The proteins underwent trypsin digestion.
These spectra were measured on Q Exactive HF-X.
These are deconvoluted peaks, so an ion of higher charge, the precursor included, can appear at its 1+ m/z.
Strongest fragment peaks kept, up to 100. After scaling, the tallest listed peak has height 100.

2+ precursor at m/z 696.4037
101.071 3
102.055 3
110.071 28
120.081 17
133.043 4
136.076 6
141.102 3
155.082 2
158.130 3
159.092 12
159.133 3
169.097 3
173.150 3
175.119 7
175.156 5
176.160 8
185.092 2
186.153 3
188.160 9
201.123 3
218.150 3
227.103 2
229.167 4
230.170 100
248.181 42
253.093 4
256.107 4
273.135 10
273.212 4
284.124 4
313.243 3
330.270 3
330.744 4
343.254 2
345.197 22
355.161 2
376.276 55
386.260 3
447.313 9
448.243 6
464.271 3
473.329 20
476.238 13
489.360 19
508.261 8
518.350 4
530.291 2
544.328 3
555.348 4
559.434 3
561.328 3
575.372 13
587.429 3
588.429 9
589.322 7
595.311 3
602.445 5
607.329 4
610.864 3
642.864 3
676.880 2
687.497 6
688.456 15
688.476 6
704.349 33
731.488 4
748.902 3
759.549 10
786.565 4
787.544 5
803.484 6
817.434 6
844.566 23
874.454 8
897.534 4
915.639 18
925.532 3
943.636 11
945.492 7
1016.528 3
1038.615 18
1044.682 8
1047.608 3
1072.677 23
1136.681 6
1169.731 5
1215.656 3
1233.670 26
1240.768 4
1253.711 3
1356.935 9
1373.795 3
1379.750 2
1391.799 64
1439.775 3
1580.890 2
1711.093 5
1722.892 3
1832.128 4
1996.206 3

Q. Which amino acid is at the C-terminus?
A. The residue is lysine (K).

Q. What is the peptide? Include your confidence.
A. (tmt)-DMLDLGAAK(tmt)
Assignment confidence: almost certain, 99%
Other candidates: none close

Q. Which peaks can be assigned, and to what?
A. 230.170 (tag ion), 345.197 (b1), 376.276 (y1), 447.313 (y2), 448.243 (a2), 476.238 (b2), 518.350 (y3), 561.328 (a3), 575.372 (y4), 589.322 (b3), 688.456 (y5), 704.349 (b4), 803.484 (y6), 817.434 (b5), 874.454 (b6), 945.492 (b7), 1016.528 (b8), 1047.608 (y8), 1391.799 (p)

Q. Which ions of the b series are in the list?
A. b1, b2, b3, b4, b5, b6, b7 and b8.

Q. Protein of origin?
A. ATP synthase F(1) complex subunit delta, mitochondrial (ATP5F1D, P30049), residues 123 to 131.